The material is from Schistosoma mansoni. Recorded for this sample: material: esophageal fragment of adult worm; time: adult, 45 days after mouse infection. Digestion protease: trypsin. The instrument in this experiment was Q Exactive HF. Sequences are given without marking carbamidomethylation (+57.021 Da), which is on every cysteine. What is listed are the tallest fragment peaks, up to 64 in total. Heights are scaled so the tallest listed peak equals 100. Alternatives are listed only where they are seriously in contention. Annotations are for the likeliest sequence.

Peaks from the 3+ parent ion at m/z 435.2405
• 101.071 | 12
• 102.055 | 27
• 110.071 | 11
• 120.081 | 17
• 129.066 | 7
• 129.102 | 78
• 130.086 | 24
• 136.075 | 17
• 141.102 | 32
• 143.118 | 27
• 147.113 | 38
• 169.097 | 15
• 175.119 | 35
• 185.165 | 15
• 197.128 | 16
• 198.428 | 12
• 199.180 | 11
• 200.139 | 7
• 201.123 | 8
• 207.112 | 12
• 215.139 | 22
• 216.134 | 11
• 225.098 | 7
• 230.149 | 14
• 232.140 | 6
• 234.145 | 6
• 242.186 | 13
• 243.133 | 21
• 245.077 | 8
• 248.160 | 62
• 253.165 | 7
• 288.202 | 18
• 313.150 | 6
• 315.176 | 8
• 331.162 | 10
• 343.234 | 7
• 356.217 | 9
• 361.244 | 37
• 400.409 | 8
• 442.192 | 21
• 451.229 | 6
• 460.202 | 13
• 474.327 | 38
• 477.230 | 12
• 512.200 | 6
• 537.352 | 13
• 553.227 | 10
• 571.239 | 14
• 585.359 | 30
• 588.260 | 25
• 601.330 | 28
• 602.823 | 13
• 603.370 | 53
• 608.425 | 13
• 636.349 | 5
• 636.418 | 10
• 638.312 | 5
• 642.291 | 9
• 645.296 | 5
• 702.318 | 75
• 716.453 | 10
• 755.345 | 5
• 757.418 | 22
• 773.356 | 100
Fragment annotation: 147.11 (y(1)); 248.16 (y(2)); 361.24 (y(3)); 474.33 (y(4)); 603.37 (y(5)); 716.45 (y(6)); 216.13 (b(2)); 331.16 (b(3)); 460.20 (b(4)); 588.26 (b(5)); 129.10 (y(1)-H2O); 130.09 (y(1)-NH3); 230.15 (y(2)-H2O); 343.23 (y(3)-H2O); 585.36 (y(5)-H2O); 313.15 (b(3)-H2O); 442.19 (b(4)-H2O); 571.24 (b(5)-NH3); 356.22 (IEL internal); 101.07 (Imm-Q); 102.06 (Imm-E)
Matches:
- SKDEQIELLTK (confidence 99%)
PTMs: none
Molecular formula: C56H98N14O21
Monoisotopic mass: 1302.7031 Da
Intensity explained: 43%
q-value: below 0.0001
Protein: Tr-type G domain-containing protein (A0A5K4F8X9)
Protein positions: 300-310
Protein's organism: Schistosoma mansoni
Observed mass: 1302.700 Da
Order not shown by the fragments: S1-K2